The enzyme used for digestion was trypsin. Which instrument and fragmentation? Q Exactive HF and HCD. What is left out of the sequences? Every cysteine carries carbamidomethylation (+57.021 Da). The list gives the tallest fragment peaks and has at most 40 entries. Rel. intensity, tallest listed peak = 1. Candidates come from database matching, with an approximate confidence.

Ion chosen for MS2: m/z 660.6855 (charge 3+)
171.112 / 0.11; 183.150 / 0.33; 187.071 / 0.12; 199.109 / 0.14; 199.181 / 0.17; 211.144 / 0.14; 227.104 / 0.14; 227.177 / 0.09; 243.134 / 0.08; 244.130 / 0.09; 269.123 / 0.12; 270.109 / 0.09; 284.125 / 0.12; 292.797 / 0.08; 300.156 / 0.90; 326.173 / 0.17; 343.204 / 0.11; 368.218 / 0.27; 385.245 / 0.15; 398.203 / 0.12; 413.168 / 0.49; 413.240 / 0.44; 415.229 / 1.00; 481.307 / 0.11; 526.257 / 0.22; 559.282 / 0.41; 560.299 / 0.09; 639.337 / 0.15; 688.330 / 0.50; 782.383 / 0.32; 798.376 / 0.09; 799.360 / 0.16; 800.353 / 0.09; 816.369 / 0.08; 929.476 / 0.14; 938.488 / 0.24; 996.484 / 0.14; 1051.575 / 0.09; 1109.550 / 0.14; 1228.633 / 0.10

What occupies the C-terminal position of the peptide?
Lysine (K).

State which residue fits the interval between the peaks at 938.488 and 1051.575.
Here the gap is 113.087, a match for leucine or isoleucine (L/I) with its residue mass of 113.084.

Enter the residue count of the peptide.
19 residues long.

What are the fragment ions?
ion	m/z
y4	415.229
y6 +GS	559.282
y7 +E	688.330
y8 +Q	816.369
y9 +L	929.476
y12 +GEL	1228.633
b2 +IG	171.112
b3 +E	300.156
b4 +L	413.240
b9	938.488
b10 +L	1051.575
y2-NH3	244.130
y4-NH3	398.203
y8-H2O	798.376
y8-NH3	799.360
a4	385.245
int LP-CO	183.150
int GE	187.071
int PE-CO	199.109
int LL-CO	199.181
int LP	211.144
int PE	227.104
int LL	227.177
int EL	243.134
int PGN	269.123
int PEG	284.125
int PEGE	413.168
int PEGELL	639.337

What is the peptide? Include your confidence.
IGELLPEGELLQEGSPGNK (99%)

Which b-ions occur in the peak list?
b2, b3, b4, b9 and b10.

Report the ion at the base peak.
That's y4 at m/z 415.229, in other words the last 4 residues (PGNK), charge 1+.

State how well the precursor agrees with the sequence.
With a calculated m/z of 660.6810, the error comes to +6.8 ppm.